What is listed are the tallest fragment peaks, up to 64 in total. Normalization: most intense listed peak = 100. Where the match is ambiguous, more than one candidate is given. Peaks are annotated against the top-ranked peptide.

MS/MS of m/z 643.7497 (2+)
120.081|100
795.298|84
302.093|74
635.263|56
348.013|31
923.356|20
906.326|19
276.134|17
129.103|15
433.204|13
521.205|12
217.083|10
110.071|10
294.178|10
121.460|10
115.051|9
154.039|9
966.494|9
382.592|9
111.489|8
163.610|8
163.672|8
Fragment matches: 433.204: y_3+; 635.263: y_5+; 795.298: y_6+; 923.356: y_7+; 217.083: b_2+; 906.326: y_7-NH3+; 276.134: internal FQ; 120.081: immonium F
Match: ESFQC[Carbamidomethyl]SDEER
Estimated confidence: 99%
Alternative assignments: none in contention
Modified residues: carbamidomethylation on C5; Chemical formula: C50H75N15O23S; Calculated mass: 1285.4881 Da; Bonds covered: 5 of 9; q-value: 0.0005; Neutral mass: 1285.485 Da; Residues whose order the peaks leave open: E1-S2, S6-D7, E8-R10

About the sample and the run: The biological material was derived from Arabidopsis thaliana. Sample details: strain: Columbia-0; genotype: wild type. Peptides were generated by digestion with trypsin. Acquisition details: instrument Q Exactive HF, fragmentation HCD.